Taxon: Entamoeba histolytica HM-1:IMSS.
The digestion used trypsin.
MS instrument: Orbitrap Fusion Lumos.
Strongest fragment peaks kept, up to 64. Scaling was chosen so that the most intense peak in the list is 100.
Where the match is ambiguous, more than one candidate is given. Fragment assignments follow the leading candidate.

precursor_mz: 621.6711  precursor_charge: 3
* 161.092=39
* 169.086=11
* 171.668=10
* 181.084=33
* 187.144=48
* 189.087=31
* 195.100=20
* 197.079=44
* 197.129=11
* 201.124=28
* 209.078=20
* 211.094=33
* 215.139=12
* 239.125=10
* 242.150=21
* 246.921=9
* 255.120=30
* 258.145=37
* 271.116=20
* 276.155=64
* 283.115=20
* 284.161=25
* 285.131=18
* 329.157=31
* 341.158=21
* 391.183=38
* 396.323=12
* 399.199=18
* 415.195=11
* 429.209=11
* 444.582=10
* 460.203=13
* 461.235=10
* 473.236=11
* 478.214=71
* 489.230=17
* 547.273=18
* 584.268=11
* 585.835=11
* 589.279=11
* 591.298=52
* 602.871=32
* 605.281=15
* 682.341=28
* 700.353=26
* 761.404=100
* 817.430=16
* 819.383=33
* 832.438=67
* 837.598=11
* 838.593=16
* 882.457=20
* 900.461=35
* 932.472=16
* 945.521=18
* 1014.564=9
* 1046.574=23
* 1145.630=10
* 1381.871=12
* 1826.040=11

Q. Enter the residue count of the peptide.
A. Peptide length = 18 residues.

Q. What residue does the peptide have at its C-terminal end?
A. K, lysine.

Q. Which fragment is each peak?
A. 276.155 -> y2 +EK, 391.183 -> y3 +N(+0.98), 478.214 -> y4 +S, 591.298 -> y5 +I, 761.404 -> y7 +GI, 832.438 -> y8 +A, 945.521 -> y9 +L, 1046.574 -> y10 +T, 1145.630 -> y11 +V, 189.087 -> b2 +ST, 605.281 -> b6, 817.430 -> b8 +LV, 258.145 -> y2-18, 460.203 -> y4-18, 284.161 -> b3-18, 700.353 -> b7-18, 900.461 -> b9-18, 161.092 -> a2, 187.144 -> internal TL-28, 197.129 -> internal TL-18, 201.124 -> internal SL, 215.139 -> internal TL, 242.150 -> internal LAG

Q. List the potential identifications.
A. STLTDSLVTLAGIISN(+0.98)EK
Confidence: very high